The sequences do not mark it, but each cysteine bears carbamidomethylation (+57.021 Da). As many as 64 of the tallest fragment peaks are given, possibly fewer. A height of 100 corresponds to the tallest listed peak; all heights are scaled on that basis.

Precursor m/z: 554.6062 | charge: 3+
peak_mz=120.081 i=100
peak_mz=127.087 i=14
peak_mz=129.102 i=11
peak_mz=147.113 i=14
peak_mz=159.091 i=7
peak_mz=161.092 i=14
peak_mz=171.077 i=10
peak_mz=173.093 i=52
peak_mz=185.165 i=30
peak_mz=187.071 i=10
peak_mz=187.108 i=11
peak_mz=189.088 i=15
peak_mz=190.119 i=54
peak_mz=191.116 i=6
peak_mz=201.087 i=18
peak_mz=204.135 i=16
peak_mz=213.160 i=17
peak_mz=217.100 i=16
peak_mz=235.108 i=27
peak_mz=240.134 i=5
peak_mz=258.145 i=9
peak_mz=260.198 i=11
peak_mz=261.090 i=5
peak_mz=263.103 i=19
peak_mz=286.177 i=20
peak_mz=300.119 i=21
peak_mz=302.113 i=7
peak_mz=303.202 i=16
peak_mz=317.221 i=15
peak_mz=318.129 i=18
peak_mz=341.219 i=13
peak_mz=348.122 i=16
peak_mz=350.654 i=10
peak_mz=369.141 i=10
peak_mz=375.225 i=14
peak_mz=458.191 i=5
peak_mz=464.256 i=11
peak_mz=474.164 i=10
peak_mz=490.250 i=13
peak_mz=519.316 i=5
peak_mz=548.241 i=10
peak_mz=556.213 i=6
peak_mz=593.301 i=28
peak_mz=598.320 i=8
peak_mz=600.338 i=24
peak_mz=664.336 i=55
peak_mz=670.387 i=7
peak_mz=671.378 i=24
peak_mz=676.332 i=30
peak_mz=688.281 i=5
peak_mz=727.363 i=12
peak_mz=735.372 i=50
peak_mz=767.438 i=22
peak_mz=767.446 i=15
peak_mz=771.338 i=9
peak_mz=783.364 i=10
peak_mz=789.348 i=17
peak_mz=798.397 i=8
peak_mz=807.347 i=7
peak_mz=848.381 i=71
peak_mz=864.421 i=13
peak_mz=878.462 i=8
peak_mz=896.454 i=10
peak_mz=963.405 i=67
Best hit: IVQAEGEAEAAEM[Oxidation]LGK
P(correct): 0.99
Other contenders: none
PTMs: oxidation on M13
Molecular formula: C69H116N18O27S
Theoretical neutral mass: 1660.7978 Da
Explained intensity: 31%
Backbone bonds with an ion: 12 of 15
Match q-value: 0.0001
Matched peaks: 664.336 -> y6, 735.372 -> y7, 185.165 -> a2, 593.301 -> y5, 600.338 -> y6-CH4SO, 671.378 -> y7-CH4SO, 213.160 -> b2, 204.135 -> y2, 348.122 -> int. AEM[Oxidation], 317.221 -> y3, 147.113 -> y1, 341.219 -> b3, 864.421 -> y8, 727.363 -> b7, 129.102 -> y1-H2O, 187.108 -> y2-NH3, 464.256 -> y4, 598.320 -> b6, 798.397 -> b8

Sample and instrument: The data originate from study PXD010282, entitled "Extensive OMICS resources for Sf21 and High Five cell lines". The study covers Spodoptera frugiperda and Trichoplusia ni. Recorded for this sample: strain: High Five; material: cells; extract: tryptic peptides, high pH reversed-phase prefractionated; method: MaxQuant Andromeda peak list, HCD FTMS. Proteins were digested with trypsin. Where isotope peaks gave a fragment's charge, it was converted to its singly charged m/z.